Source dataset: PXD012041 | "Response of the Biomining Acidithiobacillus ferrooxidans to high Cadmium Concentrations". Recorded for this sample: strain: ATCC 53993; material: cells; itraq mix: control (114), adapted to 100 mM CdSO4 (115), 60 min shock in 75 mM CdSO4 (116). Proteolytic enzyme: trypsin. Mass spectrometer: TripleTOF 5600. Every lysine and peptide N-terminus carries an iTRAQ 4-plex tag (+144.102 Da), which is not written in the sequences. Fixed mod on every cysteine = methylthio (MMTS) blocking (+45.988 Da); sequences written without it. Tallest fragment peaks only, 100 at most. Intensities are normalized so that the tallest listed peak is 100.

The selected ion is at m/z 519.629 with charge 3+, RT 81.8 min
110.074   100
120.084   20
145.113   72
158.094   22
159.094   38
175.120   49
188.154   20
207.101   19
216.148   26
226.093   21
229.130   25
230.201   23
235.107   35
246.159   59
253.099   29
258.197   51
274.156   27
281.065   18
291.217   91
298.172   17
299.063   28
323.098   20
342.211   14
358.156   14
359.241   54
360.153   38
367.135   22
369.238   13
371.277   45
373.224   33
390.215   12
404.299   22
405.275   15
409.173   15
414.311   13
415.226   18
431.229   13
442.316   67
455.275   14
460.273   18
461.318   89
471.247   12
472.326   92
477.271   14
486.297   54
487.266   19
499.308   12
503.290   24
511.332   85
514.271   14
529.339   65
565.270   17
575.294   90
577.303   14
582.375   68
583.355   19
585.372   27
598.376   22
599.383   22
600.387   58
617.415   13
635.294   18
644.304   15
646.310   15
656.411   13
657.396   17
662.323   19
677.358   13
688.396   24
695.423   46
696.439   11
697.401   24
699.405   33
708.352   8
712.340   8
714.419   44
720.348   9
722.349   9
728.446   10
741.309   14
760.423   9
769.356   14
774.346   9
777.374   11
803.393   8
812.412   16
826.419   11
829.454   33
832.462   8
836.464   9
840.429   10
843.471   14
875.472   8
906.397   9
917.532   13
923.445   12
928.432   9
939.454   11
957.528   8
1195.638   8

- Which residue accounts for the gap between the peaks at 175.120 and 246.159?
  The spacing comes out at 71.039. That corresponds to alanine (A), residue mass 71.037.

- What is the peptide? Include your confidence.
  ILASAQDNQLIAR - high, 99%

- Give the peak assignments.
  158.09 → y1-NH3
175.12 → y1
229.13 → y2-NH3
230.20 → a1
246.16 → y2
258.20 → b1
342.21 → y3-NH3
359.24 → y3
371.28 → b2
415.23 → y7++
442.32 → b3
472.33 → y4
511.33 → b4-H2O
529.34 → b4
582.38 → b5-H2O
583.36 → y5-NH3
600.39 → b5
697.40 → y6-NH3
714.42 → y6
728.45 → b6
812.41 → y7-NH3
829.45 → y7
843.47 → b7
957.53 → b8

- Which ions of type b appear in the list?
  b1, b2, b3, b4, b5, b6, b7 and b8.

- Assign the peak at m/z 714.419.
  m/z 714.419 represents y6, namely the last 6 residues (NQLIAR), charge 1+.

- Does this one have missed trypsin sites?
  No missed sites.

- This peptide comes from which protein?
  IclR family transcriptional regulator (DN052_07845, A0A2W1K310), residues 51 to 63.